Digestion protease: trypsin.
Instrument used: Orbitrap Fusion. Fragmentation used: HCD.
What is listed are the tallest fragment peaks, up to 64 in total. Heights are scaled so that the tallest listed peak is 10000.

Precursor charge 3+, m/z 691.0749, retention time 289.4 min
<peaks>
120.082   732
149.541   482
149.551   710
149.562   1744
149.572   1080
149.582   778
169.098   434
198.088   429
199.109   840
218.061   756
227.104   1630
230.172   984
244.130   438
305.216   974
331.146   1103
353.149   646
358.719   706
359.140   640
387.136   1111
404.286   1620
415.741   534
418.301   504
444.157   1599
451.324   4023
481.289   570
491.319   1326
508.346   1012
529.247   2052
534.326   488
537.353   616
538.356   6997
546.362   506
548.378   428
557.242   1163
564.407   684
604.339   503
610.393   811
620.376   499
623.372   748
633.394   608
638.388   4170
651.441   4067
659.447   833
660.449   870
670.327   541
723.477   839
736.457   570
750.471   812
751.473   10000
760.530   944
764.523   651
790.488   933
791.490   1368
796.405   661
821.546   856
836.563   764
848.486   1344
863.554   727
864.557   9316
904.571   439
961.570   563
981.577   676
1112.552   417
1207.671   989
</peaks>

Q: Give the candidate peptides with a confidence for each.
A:
  [TMTpro]-VSFLIPEC[Carbamidomethyl]GLLSK[TMTpro] [0.99]

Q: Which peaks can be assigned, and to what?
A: 451.32 y1, 538.36 y2, 651.44 y3, 764.52 y4, 821.55 y5, 981.58 y6, 1207.67 y8, 604.34 y8^2+, 404.29 b1, 491.32 b2, 638.39 b3, 751.47 b4, 864.56 b5, 620.38 b3-H2O, 610.39 a3, 723.48 a4, 836.56 a5, 199.11 PE-CO internal, 218.06 C[Carbamidomethyl]G internal, 227.10 PE internal, 331.15 C[Carbamidomethyl]GL internal, 387.14 PEC[Carbamidomethyl] internal, 444.16 PEC[Carbamidomethyl]G internal, 557.24 PEC[Carbamidomethyl]GL internal, 670.33 PEC[Carbamidomethyl]GLL internal, 120.08 imm(F), 305.22 intact tag

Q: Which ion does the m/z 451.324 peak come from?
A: Peak m/z 451.324 -> y1: the last residue (K), charge 1+.

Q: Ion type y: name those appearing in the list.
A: y1, y2, y3, y4, y5, y6 and y8.